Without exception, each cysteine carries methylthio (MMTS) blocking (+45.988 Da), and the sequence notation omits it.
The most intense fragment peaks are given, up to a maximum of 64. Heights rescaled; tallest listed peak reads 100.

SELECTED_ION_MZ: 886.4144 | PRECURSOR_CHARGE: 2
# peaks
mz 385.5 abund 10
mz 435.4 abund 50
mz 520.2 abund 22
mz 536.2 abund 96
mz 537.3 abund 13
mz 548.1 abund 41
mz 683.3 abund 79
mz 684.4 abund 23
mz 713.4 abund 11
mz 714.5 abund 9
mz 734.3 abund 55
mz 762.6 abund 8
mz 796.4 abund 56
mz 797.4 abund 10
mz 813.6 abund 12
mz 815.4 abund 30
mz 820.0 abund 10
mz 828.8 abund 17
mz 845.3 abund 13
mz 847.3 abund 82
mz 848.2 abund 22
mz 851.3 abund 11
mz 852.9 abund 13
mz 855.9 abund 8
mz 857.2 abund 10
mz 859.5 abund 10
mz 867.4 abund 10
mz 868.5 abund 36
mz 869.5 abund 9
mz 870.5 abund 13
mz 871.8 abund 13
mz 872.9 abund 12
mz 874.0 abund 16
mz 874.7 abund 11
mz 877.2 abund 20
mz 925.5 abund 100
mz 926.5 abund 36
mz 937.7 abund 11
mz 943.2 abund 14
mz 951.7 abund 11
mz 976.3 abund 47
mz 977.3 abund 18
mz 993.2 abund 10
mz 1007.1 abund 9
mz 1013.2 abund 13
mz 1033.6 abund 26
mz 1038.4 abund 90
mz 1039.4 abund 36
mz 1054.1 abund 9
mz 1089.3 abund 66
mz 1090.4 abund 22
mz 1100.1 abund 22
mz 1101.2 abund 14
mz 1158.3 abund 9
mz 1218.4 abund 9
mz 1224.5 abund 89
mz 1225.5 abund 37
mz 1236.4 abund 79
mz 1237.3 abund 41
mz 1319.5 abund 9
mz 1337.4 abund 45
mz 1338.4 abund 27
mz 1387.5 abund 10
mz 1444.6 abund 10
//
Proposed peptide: DPDGYWIEIFTPYR
Confidence in the match: fairly high, 90%
Calculated monoisotopic mass: 1770.8253 Da
Share of listed intensity explained: 76%
Bonds covered: 10 of 13
Protein match: Lactoylglutathione lyase (BEMITA_LOCUS8067, A0A9P0F5S8)
Protein positions: 162-175
Order not fixed by the main ion series: P2-D3, P12-R14
What each peak is:
435.4 y3
520.2 a5 or y8++
536.2 y4
537.3 y4 M+1
548.1 b5
683.3 y5
684.4 y5 M+1
734.3 b6
796.4 y6
797.4 y6 M+1
828.8 y13++
847.3 b7
848.2 b7 M+1
877.2 precursor-H2O++
925.5 y7
926.5 y7 M+1
976.3 b8
977.3 b8 M+1
1038.4 y8
1039.4 y8 M+1
1089.3 b9
1090.4 b9 M+1
1218.4 b10-H2O
1224.5 y9
1225.5 y9 M+1
1236.4 b10
1237.3 b10 M+1
1319.5 b11-H2O
1337.4 b11
1338.4 b11 M+1
1387.5 y10
1444.6 y11

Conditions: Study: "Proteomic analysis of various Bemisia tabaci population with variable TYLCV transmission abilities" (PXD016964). Taxon: Bemisia tabaci. Recorded for this sample: material: whole adult insects; medium: cotton seedlings. The proteins underwent trypsin digestion. Instrument = LTQ Orbitrap Velos. Fragment tolerance: 0.5 m/z.